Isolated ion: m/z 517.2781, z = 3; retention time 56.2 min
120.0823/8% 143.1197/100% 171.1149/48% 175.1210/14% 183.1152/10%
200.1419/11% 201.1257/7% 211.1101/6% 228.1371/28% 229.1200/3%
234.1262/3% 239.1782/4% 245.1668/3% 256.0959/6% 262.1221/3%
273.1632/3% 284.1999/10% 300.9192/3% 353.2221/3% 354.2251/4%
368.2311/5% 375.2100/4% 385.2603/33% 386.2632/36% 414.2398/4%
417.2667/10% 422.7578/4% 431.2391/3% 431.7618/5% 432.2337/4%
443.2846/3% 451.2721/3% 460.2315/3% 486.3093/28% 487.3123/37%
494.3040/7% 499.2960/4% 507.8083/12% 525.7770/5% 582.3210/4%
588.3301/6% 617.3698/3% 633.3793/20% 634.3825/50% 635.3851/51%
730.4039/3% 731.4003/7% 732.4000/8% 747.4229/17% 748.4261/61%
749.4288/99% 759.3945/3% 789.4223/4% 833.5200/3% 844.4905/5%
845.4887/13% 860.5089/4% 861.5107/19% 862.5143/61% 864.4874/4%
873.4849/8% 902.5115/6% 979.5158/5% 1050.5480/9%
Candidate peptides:
1) IDSAIADYLHYIR (confidence 90%)
Mods: none
Molecular formula: C71H108N18O21
Theoretical neutral mass: 1548.7936 Da
Matched intensity: 7%
Backbone bonds with an ion: 8 of 12
Source protein: Tyrosine recombinase XerD (xerD, A0ABP2B1K2)
Protein positions: 5-17
Taxon: Leuconostoc gasicomitatum
Peak assignments:
y1+: 175.1210
a2+: 201.1257
b2-H2O+: 211.1101
b2+: 229.1200
y3+: 451.2721
y8++: 525.7770
y9++: 582.3210
y4+: 588.3301
y6+: 864.4874
y7+: 979.5158
y8+: 1050.5480
Probably mixed in: GILNFTPLR/2 at m/z 515.81, with b2+ 171.1149, b3+ 284.1999, y3+ 385.2603, y4+ 486.3093, y5+ 633.3793, y6+ 747.4229, y7+ 860.5089

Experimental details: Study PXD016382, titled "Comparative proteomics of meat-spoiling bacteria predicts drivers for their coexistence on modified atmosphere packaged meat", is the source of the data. Recorded for this sample: material: bacterial cells; medium: meat simulation medium; time: exponential growth phase. Enzymatic digestion was performed using trypsin. Note that the data were acquired on Q Exactive HF-X with HCD fragmentation.